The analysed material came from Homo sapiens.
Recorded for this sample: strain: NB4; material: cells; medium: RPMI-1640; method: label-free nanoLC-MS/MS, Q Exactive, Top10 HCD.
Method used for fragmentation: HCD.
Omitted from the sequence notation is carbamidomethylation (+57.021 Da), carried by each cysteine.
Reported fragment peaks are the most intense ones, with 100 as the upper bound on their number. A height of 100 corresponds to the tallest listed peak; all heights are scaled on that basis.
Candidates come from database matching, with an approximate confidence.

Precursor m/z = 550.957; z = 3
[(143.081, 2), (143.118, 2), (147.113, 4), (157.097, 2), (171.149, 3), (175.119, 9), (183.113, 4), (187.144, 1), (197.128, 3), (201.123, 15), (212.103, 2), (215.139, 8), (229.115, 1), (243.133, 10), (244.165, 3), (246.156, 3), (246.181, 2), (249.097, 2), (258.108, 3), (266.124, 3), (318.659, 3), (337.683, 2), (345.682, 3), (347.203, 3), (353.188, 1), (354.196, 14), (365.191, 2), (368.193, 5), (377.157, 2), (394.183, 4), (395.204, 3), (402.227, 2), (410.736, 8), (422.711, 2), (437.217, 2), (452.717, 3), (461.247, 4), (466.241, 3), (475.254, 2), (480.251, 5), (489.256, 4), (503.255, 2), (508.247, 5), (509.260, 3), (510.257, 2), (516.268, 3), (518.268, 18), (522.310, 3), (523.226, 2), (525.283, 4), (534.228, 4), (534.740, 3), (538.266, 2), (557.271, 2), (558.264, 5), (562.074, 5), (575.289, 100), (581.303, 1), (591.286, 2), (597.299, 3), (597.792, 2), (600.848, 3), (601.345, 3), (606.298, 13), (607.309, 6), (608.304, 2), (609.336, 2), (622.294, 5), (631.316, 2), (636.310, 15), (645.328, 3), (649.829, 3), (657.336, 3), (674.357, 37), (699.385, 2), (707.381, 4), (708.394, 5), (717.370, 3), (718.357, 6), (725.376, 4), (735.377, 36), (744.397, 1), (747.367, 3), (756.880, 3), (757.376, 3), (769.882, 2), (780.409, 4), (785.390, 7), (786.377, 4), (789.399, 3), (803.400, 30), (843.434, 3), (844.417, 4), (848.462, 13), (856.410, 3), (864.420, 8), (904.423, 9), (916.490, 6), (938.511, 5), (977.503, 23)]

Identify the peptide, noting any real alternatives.
LEQHQVLEVGGNTAR, probability 99%

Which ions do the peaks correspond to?
| m/z | ion |
|---|---|
| 175.119 | y1 |
| 246.156 | y2 |
| 347.203 | y3 |
| 461.247 | y4 |
| 518.268 | y5 |
| 575.289 | y6 |
| 674.357 | y7 |
| 337.683 | y7^2 |
| 803.400 | y8 |
| 916.490 | y9 |
| 243.133 | b2 |
| 508.247 | b4 |
| 636.310 | b5 |
| 318.659 | b5^2 |
| 735.377 | b6 |
| 368.193 | b6^2 |
| 848.462 | b7 |
| 977.503 | b8 |
| 489.256 | b8^2 |
| 558.264 | y6-17 |
| 657.336 | y7-17 |
| 785.390 | y8-18 |
| 786.377 | y8-17 |
| 717.370 | b6-18 |
| 718.357 | b6-17 |
| 480.251 | b8-18^2 |
| 215.139 | a2 |
| 707.381 | a6 |
| 157.097 | internal VG |
| 258.108 | internal EQ |
| 266.124 | internal QH |
| 365.191 | internal HQV |
| 394.183 | internal QHQ |
| 523.226 | internal EQHQ |

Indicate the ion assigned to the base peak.
m/z: 575.289 | Ion: y6 | Description: the last 6 residues (GGNTAR), charge 1+

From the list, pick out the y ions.
y1, y2, y3, y4, y5, y6, y7, y8 and y9.